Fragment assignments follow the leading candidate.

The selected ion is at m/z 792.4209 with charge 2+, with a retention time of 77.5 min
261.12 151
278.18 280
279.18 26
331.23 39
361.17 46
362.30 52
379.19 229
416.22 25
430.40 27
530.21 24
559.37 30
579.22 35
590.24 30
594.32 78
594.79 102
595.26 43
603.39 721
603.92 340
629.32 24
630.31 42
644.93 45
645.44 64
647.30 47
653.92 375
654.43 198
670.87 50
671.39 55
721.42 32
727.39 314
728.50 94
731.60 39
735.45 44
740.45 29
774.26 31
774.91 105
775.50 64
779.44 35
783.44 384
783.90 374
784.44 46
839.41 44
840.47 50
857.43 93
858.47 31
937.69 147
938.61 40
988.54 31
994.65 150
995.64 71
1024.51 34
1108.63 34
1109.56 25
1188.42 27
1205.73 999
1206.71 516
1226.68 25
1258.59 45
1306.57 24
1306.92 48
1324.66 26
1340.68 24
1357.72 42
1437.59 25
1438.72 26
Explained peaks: 331.23 y(3) +AIK, 430.40 y(4) +V, 559.37 y(5) +E, 727.39 y(7) +PA, 937.69 y(9) +PI, 994.65 y(10) +G, 1108.63 y(11) +N, 1205.73 y(12) +P, 603.39 y(12)^2, 1306.92 y(13) +T, 653.92 y(13)^2, 735.45 y(14)^2 +Y, 278.18 b(2) +NY, 379.19 b(3) +T, 590.24 b(5) +PN, 647.30 b(6) +G, 857.43 b(8) +PI, 1324.66 b(13), 261.12 b(2)-NH3, 361.17 b(3)-H2O, 362.30 b(3)-NH3, 629.32 b(6)-H2O, 630.31 b(6)-NH3, 839.41 b(8)-H2O, 783.44 precursor-H2O^2, 728.50 y(7) isotope, 858.47 b(8) isotope, 938.61 y(9) isotope, 995.64 y(10) isotope, 1109.56 y(11) isotope, 1206.71 y(12) isotope
Suggested sequence: NYTPNGPIPAEVAIK (prob. 0.99)
Mods: none
Calculated mass: 1582.8355 Da
Precursor error: -5.2 ppm
Matched intensity: 70%

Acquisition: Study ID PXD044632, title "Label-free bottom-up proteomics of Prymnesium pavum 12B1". This sample is of Prymnesium parvum origin. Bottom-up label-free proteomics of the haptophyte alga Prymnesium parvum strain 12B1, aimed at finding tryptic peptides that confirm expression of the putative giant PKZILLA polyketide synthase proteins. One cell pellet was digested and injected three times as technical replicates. Experimental condition: strain: 12B1; material: lyophilized cell pellet; extract: tryptic peptides (urea/SDS lysate). Digestion enzyme: trypsin. MS instrument: Orbitrap Fusion | fragmentation: CID. Low-resolution MS/MS; allow 0.5 m/z on fragment masses.